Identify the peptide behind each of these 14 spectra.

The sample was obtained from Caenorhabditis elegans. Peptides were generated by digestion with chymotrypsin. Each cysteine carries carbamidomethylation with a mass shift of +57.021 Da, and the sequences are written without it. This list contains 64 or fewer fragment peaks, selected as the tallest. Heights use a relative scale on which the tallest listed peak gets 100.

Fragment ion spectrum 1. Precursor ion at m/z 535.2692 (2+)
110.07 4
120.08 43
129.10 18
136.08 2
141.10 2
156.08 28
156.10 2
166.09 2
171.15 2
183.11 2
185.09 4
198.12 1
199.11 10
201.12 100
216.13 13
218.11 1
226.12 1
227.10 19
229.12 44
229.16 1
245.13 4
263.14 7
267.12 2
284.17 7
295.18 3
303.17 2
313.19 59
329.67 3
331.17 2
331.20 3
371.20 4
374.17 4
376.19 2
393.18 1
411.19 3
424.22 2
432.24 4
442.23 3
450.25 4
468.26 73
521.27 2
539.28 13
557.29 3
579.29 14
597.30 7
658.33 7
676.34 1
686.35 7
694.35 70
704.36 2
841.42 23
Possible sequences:
1) DIFPEPSKH | 99%
Explained peaks: 201.12 is a2, 468.26 is y4, 694.35 is y6, 313.19 is internal PSK, 229.12 is b2, 120.08 is F immonium, 156.08 is y1, 841.42 is y7, 227.10 is internal PE, 579.29 is y5-H2O, 539.28 is internal PEPSK, 216.13 is internal SK, 199.11 is internal PE-CO, 284.17 is y2, 597.30 is y5, 185.09 is internal PS, 450.25 is y4-H2O, 245.13 is internal FP, 371.20 is y3, 110.07 is H immonium, 374.17 is internal FPE, 411.19 is internal PEPS, 442.23 is internal EPSK, 295.18 is internal PSK-H2O, 376.19 is b3, 676.34 is y6-H2O, 226.12 is y4-NH3²⁺, 198.12 is internal SK-H2O

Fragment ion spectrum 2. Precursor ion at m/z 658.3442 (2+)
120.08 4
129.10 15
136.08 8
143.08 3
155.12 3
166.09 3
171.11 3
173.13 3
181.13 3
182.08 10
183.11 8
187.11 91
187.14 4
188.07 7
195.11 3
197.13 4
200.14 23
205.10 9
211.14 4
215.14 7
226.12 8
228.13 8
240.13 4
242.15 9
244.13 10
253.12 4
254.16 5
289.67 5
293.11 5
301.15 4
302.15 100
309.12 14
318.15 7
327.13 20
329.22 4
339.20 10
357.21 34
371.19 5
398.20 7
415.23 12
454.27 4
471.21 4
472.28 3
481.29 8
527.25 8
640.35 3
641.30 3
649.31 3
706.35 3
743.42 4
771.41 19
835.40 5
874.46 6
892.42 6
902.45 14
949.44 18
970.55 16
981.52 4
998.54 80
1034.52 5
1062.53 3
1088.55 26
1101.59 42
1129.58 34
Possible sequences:
1) NLPRPPPPEMPA | 90%
Explained peaks: 187.11 is y2, 998.54 is b9, 1101.59 is a10, 1129.58 is b10, 1088.55 is y10, 200.14 is a2, 970.55 is a9, 228.13 is b2, 481.29 is b4, 318.15 is y3, 835.40 is y8, 981.52 is b9-NH3, 649.31 is internal PPPPEM, 641.30 is y6

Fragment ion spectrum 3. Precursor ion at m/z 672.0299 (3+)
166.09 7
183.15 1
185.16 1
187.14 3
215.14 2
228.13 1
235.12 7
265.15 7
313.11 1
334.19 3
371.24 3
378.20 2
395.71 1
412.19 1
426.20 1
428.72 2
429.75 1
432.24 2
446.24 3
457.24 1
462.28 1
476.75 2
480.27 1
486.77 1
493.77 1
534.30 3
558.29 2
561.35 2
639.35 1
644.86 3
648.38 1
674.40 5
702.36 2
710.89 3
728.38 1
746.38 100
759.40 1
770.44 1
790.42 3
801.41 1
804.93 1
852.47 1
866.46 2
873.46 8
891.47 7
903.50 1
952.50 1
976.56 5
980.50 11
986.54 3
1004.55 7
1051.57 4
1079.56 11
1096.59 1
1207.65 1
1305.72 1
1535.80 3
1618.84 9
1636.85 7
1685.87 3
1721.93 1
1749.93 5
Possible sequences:
1) TIRYPDPHVKVNDTIVF | 99%
Explained peaks: 746.38 is b6, 980.50 is b8, 1079.56 is b9, 1618.84 is b14-H2O, 1636.85 is b14, 891.47 is y15-H2O²⁺, 166.09 is y1, 235.12 is internal PH, 265.15 is y2, 1749.93 is b15, 1051.57 is a9, 371.24 is b3, 1535.80 is b13, 710.89 is b12²⁺, 187.14 is a2, 334.19 is internal PHV, 644.86 is b11-H2O²⁺, 534.30 is b4, 561.35 is internal PHVKV, 866.46 is b15-H2O²⁺, 215.14 is b2, 1207.65 is b10, 1721.93 is a15, 952.50 is a8, 462.28 is internal PHVK, 457.24 is internal KVND, 728.38 is b6-H2O, 759.40 is b13-H2O²⁺

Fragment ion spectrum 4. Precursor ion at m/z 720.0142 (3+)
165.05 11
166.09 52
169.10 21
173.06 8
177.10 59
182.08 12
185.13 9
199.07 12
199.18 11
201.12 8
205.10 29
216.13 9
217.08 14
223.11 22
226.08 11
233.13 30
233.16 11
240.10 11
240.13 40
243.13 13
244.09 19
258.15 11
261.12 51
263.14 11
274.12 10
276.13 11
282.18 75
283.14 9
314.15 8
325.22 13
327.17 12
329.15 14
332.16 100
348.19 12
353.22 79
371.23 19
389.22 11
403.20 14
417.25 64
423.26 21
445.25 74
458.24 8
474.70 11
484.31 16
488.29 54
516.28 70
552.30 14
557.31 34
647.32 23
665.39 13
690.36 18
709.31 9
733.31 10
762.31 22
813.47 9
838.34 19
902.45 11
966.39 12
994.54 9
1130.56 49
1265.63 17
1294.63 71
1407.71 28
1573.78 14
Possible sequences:
1) GDGVIHVSHIDYLVNEADGF selected as M+1 | 90%
Explained peaks: 166.09 is y1, 1130.56 is b11, 205.10 is y2-H2O, 647.32 is b12²⁺, 223.11 is y2, 329.15 is b4, 902.45 is b9, 733.31 is y7-H2O, 173.06 is b2

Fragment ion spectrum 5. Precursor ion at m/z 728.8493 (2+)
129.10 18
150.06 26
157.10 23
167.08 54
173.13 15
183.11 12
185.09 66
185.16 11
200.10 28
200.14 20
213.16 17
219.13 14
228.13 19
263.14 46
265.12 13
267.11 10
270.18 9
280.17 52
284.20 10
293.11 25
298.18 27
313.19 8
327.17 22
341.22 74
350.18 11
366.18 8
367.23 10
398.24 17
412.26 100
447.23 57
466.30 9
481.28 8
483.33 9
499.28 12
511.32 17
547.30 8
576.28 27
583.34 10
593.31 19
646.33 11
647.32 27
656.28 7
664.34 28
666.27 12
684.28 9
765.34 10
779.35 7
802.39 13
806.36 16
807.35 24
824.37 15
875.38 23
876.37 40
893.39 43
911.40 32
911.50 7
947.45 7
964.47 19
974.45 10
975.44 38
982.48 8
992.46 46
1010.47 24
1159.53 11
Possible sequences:
1) QVVEHACSVPSLM | 99%
Explained peaks: 447.23 is y4, 280.17 is internal PSL-H2O, 263.14 is y2, 992.46 is b9-H2O, 893.39 is b8-H2O, 911.40 is b8, 664.34 is b6, 298.18 is internal PSL, 576.28 is b5-NH3, 647.32 is b6-NH3, 150.06 is y1, 807.35 is b7-NH3, 1010.47 is b9, 200.14 is a2, 228.13 is b2, 593.31 is b5, 806.36 is b7-H2O, 824.37 is b7, 350.18 is y3, 646.33 is b6-H2O, 366.18 is internal VEH, 982.48 is a9

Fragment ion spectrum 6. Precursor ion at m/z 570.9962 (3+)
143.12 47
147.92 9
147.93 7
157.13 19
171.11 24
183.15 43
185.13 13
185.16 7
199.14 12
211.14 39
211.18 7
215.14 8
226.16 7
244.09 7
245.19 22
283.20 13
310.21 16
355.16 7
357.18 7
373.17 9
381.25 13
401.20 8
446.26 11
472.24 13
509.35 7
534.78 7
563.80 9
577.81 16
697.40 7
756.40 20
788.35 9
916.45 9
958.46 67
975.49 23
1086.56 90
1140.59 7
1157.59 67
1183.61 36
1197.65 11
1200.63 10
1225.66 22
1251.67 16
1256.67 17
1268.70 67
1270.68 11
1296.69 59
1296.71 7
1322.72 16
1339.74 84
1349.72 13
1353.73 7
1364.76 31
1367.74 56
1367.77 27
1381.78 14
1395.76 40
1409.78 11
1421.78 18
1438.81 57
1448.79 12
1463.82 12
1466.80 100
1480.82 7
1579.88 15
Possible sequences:
1) GLGERKDSDKPIVAIL | 99%
Explained peaks: 1466.80 is b14, 1086.56 is b10, 958.46 is b9, 1268.70 is a12, 1296.69 is b12, 1438.81 is a14, 143.12 is a2, 1395.76 is b13, 1183.61 is b11, 1367.77 is a13, 171.11 is b2, 245.19 is y2, 756.40 is b7, 310.21 is internal PIV, 1579.88 is b15, 381.25 is internal PIVA, 1448.79 is b14-H2O, 534.78 is b10-H2O²⁺, 357.18 is b4

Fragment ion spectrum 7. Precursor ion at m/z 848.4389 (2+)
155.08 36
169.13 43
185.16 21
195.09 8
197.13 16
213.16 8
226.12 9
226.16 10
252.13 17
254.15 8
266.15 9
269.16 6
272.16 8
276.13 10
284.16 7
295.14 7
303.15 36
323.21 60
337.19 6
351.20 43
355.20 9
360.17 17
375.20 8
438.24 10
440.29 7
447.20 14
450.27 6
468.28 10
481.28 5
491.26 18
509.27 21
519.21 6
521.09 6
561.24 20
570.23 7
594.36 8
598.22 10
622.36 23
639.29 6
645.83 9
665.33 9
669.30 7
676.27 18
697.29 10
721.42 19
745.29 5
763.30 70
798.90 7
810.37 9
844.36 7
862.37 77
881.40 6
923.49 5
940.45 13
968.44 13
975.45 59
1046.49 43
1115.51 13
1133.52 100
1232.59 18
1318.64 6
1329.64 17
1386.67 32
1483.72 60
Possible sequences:
1) VLPGPVSAIVSDNSGHF | 99%
Explained peaks: 1133.52 is y11, 862.37 is y8, 763.30 is y7, 1483.72 is y15, 975.45 is y9, 1046.49 is y10, 169.13 is internal PV-CO, 351.20 is internal PGPV, 155.08 is internal PG, 303.15 is y2, 1386.67 is y14, 509.27 is internal PGPVSA, 185.16 is a2, 561.24 is y5, 721.42 is b8, 676.27 is y6, 1232.59 is y12, 1329.64 is y13, 252.13 is internal PGP, 360.17 is y3, 197.13 is internal PV, 447.20 is y4, 1115.51 is y11-H2O, 468.28 is internal PVSAI, 438.24 is internal PGPVS, 266.15 is internal PVS-H2O, 665.33 is y13²⁺, 355.20 is internal PVSA, 213.16 is b2, 254.15 is internal GPV, 272.16 is internal SAI, 195.09 is internal GH, 284.16 is internal PVS, 798.90 is y16²⁺, 844.36 is y8-H2O, 745.29 is y7-H2O

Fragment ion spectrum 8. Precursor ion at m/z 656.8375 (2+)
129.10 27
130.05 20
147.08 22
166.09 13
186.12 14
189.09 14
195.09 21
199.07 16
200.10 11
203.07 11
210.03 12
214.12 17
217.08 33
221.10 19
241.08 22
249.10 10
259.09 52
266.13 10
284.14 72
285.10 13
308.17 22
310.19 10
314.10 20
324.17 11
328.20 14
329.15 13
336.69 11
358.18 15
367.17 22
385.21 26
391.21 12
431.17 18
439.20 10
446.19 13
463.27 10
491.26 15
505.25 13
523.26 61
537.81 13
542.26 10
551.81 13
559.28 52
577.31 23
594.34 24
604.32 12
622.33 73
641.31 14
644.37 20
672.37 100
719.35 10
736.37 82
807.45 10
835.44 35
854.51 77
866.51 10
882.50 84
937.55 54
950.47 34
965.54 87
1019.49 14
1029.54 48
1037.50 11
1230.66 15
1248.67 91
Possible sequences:
1) RSVSELPIM[Oxidation]HQ | 99%
Explained peaks: 672.37 is b6, 965.54 is b9-CH4SO, 882.50 is b8, 854.51 is a8, 284.14 is y2, 559.28 is b5, 1029.54 is b9, 385.21 is b7²⁺, 577.31 is y5-CH4SO, 147.08 is y1, 367.17 is y3-CH4SO, 130.05 is y1-NH3, 644.37 is a6, 431.17 is y3, 358.18 is internal PIM[Oxidation], 641.31 is y5, 336.69 is b6²⁺, 266.13 is y2-H2O, 542.26 is b5-NH3

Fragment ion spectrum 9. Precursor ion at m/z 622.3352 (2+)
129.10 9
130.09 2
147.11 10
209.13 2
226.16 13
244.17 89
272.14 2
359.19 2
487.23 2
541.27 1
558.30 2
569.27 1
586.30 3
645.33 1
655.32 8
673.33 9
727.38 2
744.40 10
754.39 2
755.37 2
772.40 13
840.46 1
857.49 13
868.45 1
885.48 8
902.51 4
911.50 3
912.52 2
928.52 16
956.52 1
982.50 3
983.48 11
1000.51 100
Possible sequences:
1) RDGSAVSVIDPK | 99%
Explained peaks: 1000.51 is b10, 244.17 is y2, 226.16 is y2-H2O, 857.49 is a9, 772.40 is b8, 983.48 is b10-NH3, 147.11 is y1, 744.40 is a8, 673.33 is b7, 129.10 is y1-H2O, 885.48 is b9, 655.32 is b7-H2O, 586.30 is b6, 982.50 is b10-H2O, 359.19 is y3, 487.23 is b5, 272.14 is b2, 558.30 is a6, 754.39 is b8-H2O, 130.09 is y1-NH3, 755.37 is b8-NH3, 569.27 is b6-NH3, 645.33 is a7, 868.45 is b9-NH3

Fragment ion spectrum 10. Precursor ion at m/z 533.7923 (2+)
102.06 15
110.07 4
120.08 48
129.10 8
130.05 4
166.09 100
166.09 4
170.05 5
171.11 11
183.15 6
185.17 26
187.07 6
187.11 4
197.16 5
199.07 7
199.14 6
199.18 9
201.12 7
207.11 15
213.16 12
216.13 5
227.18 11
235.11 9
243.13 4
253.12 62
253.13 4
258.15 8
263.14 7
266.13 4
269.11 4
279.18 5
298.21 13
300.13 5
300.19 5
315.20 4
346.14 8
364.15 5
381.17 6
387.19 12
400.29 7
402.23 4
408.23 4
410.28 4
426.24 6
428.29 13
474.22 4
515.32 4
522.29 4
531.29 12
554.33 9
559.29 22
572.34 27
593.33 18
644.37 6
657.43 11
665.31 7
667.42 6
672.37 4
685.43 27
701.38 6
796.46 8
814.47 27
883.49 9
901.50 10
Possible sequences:
1) KSVISGLESF | 99%
Explained peaks: 166.09 is y1, 253.12 is y2, 120.08 is F immonium, 814.47 is b8, 685.43 is b7, 572.34 is b6, 185.17 is internal VI-CO, 102.06 is E immonium, 428.29 is b4, 213.16 is internal VI, 387.19 is internal SGLE, 171.11 is internal GL, 657.43 is a7, 901.50 is b9, 554.33 is b6-H2O, 235.11 is y2-H2O, 883.49 is b9-H2O, 258.15 is internal ISG, 796.46 is b8-H2O, 400.29 is a4, 201.12 is internal IS, 667.42 is b7-H2O, 364.15 is y3-H2O, 216.13 is b2, 300.19 is internal SVI, 315.20 is b3, 410.28 is b4-H2O, 243.13 is internal LE, 187.11 is internal SV, 515.32 is b5

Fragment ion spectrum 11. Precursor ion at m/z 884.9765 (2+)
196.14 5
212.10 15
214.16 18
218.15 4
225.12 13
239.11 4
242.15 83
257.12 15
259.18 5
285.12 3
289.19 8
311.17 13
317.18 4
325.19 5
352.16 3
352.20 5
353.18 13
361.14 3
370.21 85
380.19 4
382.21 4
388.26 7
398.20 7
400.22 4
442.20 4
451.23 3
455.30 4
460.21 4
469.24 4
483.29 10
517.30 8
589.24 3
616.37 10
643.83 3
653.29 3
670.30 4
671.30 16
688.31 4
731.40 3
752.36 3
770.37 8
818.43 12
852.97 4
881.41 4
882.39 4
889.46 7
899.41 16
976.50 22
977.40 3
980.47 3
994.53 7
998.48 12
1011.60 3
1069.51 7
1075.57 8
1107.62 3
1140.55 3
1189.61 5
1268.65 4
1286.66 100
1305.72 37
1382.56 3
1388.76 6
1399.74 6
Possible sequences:
1) IQQIPNVSASDVEVAAK | 99%
Explained peaks: 1286.66 is y13, 370.21 is b3, 242.15 is b2, 976.50 is y10, 214.16 is a2, 212.10 is internal PN, 257.12 is internal QQ, 311.17 is internal PNV, 353.18 is b3-NH3, 225.12 is b2-NH3, 818.43 is y8, 616.37 is y6, 483.29 is b4, 1075.57 is y11, 289.19 is y3, 517.30 is y5, 889.46 is y9, 398.20 is internal PNVS, 388.26 is y4, 1399.74 is y14, 325.19 is internal IPN, 1189.61 is y12, 352.20 is b3-H2O, 469.24 is internal PNVSA, 1268.65 is y13-H2O, 455.30 is a4, 218.15 is y2, 731.40 is y7, 643.83 is y13²⁺, 361.14 is internal SASD

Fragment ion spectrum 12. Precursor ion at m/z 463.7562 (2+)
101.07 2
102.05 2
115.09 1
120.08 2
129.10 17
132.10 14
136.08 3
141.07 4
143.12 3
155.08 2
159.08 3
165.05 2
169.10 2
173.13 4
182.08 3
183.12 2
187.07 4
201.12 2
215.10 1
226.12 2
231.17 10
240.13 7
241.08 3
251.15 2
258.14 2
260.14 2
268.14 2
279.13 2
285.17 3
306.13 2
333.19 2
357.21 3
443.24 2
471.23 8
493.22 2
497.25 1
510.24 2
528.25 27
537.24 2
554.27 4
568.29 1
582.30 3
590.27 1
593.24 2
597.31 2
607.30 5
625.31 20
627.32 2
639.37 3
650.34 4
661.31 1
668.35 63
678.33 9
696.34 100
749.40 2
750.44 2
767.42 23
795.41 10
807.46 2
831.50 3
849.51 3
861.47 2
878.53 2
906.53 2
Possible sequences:
1) QRGEGPAVL | 99%
Explained peaks: 696.34 is b7, 668.35 is a7, 528.25 is b5, 767.42 is a8, 625.31 is b6, 132.10 is y1, 795.41 is b8, 231.17 is y2, 678.33 is b7-H2O, 471.23 is b4, 607.30 is b6-H2O, 187.07 is internal GE, 285.17 is b2, 159.08 is internal GE-CO, 510.24 is b5-H2O, 268.14 is b2-NH3, 101.07 is a1, 102.05 is E immonium, 597.31 is a6, 443.24 is a4, 226.12 is internal GPA, 155.08 is internal GP, 169.10 is internal PA

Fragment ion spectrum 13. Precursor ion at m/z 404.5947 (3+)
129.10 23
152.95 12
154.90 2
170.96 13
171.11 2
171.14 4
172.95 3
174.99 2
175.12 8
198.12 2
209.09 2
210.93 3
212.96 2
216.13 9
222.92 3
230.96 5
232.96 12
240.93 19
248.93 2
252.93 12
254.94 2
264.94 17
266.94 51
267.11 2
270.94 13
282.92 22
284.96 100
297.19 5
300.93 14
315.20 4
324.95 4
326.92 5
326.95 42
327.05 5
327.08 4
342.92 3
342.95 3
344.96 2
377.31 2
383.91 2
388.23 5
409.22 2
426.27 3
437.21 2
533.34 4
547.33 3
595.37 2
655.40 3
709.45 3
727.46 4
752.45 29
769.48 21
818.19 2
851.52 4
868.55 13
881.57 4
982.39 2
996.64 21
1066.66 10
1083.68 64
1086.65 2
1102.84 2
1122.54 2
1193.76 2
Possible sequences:
1) KSKVPKRAAAR | 99%
Explained peaks: 1083.68 is y10, 752.45 is y7-NH3, 769.48 is y7, 996.64 is y9, 868.55 is y8, 1066.66 is y10-NH3, 216.13 is b2, 175.12 is y1, 297.19 is internal SKV-H2O, 388.23 is y4, 315.20 is internal SKV, 533.34 is y10-H2O²⁺, 851.52 is y8-NH3, 655.40 is y6-NH3, 426.27 is b4-NH3, 198.12 is b2-H2O, 595.37 is internal PKRAAA

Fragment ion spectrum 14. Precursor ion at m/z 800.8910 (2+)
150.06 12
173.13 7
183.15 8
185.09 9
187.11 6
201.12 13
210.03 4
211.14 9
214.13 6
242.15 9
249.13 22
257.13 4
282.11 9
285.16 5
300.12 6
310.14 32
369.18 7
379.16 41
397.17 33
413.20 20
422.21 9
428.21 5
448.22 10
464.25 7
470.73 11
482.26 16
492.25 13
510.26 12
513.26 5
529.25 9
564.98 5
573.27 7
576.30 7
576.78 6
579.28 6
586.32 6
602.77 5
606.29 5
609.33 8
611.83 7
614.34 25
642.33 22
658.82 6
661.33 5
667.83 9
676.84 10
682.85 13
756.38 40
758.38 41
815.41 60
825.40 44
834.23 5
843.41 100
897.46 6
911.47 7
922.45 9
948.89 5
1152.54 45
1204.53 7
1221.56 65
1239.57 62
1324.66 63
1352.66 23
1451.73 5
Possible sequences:
1) GRNSGGINSPPDSIVM | 99%
Explained peaks: 843.41 is b9, 1221.56 is b13-H2O, 1324.66 is a14, 1239.57 is b13, 815.41 is a9, 1152.54 is b12, 825.40 is b9-H2O, 758.38 is y7, 756.38 is b8, 397.17 is internal SPPD, 310.14 is internal PPD, 614.34 is a7, 1352.66 is b14, 249.13 is y2, 642.33 is b7, 413.20 is b9-H2O²⁺, 201.12 is internal SI, 150.06 is y1, 510.26 is b11-H2O²⁺, 470.73 is b10²⁺, 676.84 is b14²⁺, 185.09 is internal SP, 922.45 is b10-H2O, 422.21 is b9²⁺, 667.83 is b14-H2O²⁺, 529.25 is b6, 282.11 is internal PDS-H2O, 609.33 is internal PPDSIV, 173.13 is internal SI-CO, 300.12 is internal PDS, 214.13 is b2, 576.78 is b12²⁺, 661.33 is y6, 1451.73 is b15, 285.16 is internal GIN